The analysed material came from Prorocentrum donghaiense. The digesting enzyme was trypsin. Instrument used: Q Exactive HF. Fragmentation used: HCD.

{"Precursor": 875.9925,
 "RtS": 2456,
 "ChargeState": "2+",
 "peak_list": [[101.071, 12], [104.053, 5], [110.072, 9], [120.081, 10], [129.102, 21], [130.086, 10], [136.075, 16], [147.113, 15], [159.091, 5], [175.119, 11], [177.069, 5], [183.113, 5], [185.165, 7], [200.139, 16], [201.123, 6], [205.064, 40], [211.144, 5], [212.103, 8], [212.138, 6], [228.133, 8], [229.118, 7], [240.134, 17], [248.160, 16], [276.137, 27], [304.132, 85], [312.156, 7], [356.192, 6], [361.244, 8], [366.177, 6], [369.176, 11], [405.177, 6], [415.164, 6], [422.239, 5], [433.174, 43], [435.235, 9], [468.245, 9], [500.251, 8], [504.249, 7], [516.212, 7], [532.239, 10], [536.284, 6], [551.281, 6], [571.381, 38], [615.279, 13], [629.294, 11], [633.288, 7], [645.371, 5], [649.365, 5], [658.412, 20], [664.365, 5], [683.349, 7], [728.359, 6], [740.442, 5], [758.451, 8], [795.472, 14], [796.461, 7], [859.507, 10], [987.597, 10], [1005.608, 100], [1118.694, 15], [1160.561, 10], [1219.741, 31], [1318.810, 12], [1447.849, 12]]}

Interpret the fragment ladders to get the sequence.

Precursor at m/z 875.9925 and 2+, hence neutral mass 1749.970 Da.

y ions: C-terminus first, starting mass water plus a proton (19.018):
y1 147.113: +128.095 = K
y2 248.160: +101.047 = T
y3 361.244: +113.084 = L/I
y5 571.381: +210.137 = a mass that would fit L/I + P
y6 658.412: +87.031 = S
y7 795.472: +137.060 = H
y9 1005.608: +210.136 = a mass that would fit L/I + P
y10 1118.694: +113.086 = L/I
y11 1219.741: +101.047 = T
y12 1318.810: +99.069 = V
y13 1447.849: +129.039 = E
Interval from the last y ion to the full peptide (MH+): 303.13 = a mass that would fit M(+15.99) + R

b fragments, read from the N-terminus, starting with one proton (1.007):
b2 205.064: +204.057 = a mass that would fit C + T, or G + M(+15.99)
b3 304.132: +99.068 = V
b4 433.174: +129.042 = E
b5 532.239: +99.065 = V
b6 633.288: +101.049 = T

Reading, N- to C-terminus: [204.057 Da]VEVTL[210.136 Da]HS[210.137 Da]LTK (unresolved stretches are given as masses). Each L may be isoleucine.

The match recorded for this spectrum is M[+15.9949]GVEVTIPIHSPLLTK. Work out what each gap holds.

204.057 = M[+15.9949]G (calculated 204.057)
210.136 = PI (calculated 210.137)
210.137 = PL (calculated 210.137)
Total: 1749.970 Da calculated, 1749.970 Da from the precursor.

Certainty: 0.99
Labelled peaks:
ion	m/z
imm. M	104.053
imm. H	110.072
y1-H2O+	129.102
y1-NH3+	130.086
y1+	147.113
a2+	177.069
internal VT-H2O	183.113
internal VT	201.123
b2+	205.064
internal IP	211.144
internal VE	229.118
b3-CH4SO+	240.134
y2+	248.160
a3+	276.137
b3+	304.132
y3+	361.244
b4-CH4SO+	369.176
a4+	405.177
b4-H2O+	415.164
b4+	433.174
internal PIHS	435.235
b5-CH4SO+	468.245
a5+	504.249
b5+	532.239
y5+	571.381
b6-H2O+	615.279
b6+	633.288
internal PIHSPL	645.371
y6+	658.412
b7-H2O+	728.359
y7+	795.472
y9-H2O+	987.597
y9+	1005.608
y10+	1118.694
y11+	1219.741
y12+	1318.810
y13+	1447.849